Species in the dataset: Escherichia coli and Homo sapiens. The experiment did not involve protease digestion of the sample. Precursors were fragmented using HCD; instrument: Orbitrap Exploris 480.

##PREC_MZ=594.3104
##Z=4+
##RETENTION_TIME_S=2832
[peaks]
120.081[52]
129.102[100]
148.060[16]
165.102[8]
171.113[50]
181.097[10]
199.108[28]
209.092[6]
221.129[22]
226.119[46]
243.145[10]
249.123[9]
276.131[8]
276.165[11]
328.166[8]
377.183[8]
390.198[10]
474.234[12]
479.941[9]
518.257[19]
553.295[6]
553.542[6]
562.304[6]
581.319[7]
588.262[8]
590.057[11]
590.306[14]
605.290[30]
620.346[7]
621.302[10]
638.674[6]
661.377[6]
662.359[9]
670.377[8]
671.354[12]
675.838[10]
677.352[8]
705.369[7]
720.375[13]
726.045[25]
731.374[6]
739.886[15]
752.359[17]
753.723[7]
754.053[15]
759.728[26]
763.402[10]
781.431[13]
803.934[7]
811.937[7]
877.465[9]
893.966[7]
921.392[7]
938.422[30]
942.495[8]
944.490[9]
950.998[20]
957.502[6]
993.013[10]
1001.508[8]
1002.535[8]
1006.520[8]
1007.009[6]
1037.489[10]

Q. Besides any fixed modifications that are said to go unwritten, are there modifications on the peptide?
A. No, none to report.

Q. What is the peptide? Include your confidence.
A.
- PTFQFFKKGQKVGEFSGANKE (confidence 0.99)

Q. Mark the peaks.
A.
120.081: imm F
171.113: a2+
938.422: y9+
605.290: y6+
199.108: b2+
759.728: y20+++
726.045: y19+++
221.129: TF-CO internal
950.998: y17++
518.257: y5+
752.359: y7+
148.060: y1+
739.886: y14++
590.306: p-NH3++++ M+1
474.234: b4+
590.057: p-NH3++++
390.198: y3+
993.013: b18++
181.097: b2-H2O+
621.302: b5+
1037.489: y10+
243.145: NK internal
675.838: y13++
249.123: TF internal
877.465: y16++
328.166: b3-H2O+
588.262: y6-NH3+
1006.520: y18-NH3++
377.183: TFQ internal
942.495: y17-NH3++
803.934: y15++
811.937: b14++
921.392: y9-NH3+
731.374: y14-NH3++
638.674: b17+++
957.502: b17++

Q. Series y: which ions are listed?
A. y1, y3, y5, y6, y7, y9, y10, y13, y14, y15, y16, y17, y19 and y20.

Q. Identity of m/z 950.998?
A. m/z 950.998, ion y17++, the last 17 residues (FFKKGQKVGEFSGANKE), charge 2+.

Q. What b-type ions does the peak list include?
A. b2, b4, b5, b14, b17 and b18.